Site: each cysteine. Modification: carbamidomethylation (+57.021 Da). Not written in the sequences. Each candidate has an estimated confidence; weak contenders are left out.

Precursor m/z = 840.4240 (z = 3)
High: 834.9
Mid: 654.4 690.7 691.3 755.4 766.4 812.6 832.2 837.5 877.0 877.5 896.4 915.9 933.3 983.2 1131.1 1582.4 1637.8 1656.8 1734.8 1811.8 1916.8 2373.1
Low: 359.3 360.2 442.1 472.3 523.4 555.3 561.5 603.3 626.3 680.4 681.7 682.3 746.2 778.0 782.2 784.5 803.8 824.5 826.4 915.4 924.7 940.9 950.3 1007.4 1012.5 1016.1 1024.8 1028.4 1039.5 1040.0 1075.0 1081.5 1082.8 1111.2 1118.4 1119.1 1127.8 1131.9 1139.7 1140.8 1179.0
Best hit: LGISALVLEDKPDDDTFSMIVIK (secure)
Modified residues: none | Chemical formula: C113H187N25O37S | Monoisotopic mass: 2518.3240 Da | Precursor mass error: -29.3 ppm | Share of listed intensity explained: 50% | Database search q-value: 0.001 | Protein: Aor6: tungsten-containing aldehyde:ferredoxin oxidoreductase (aor6, K0NHX8) | Neutral mass: 2518.250 Da
Ion assignments: 359.3 -> y3, 472.3 -> y4, 603.3 -> y5, 837.5 -> y7, 691.3 -> y12^2, 755.4 -> y13^2, 812.6 -> y14^2, 877.0 -> y15^2, 933.3 -> y16^2, 983.2 -> y17^2, 1039.5 -> y18^2, 1075.0 -> y19^2, 1118.4 -> y20^2, 442.1 -> b5, 555.3 -> b6, 654.4 -> b7, 896.4 -> b9, 1139.7 -> b11, 915.9 -> b17^2, 1916.8 -> b18, 1024.8 -> b19^2, 1081.5 -> b20^2, 1131.1 -> b21^2, 2373.1 -> b22, 681.7 -> y12-H2O^2, 1734.8 -> y15-H2O, 561.5 -> b11-H2O^2, 1811.8 -> b17-H2O

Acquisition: Source species: Desulfobacula toluolica Tol2. The study compares proteomes of the sulfate-reducing bacterium Desulfobacula toluolica Tol2 grown on different organic substrates, as part of a comparative proteogenomic analysis of six Desulfobacteraceae members. Soluble proteins were analysed by gel-free shotgun proteomics for each substrate condition. Experimental condition: strain: Tol2; material: cells. Digestion enzyme: trypsin. Instrument used: Bruker Daltonics amaZon series. Low-resolution MS/MS; allow 0.5 m/z on fragment masses.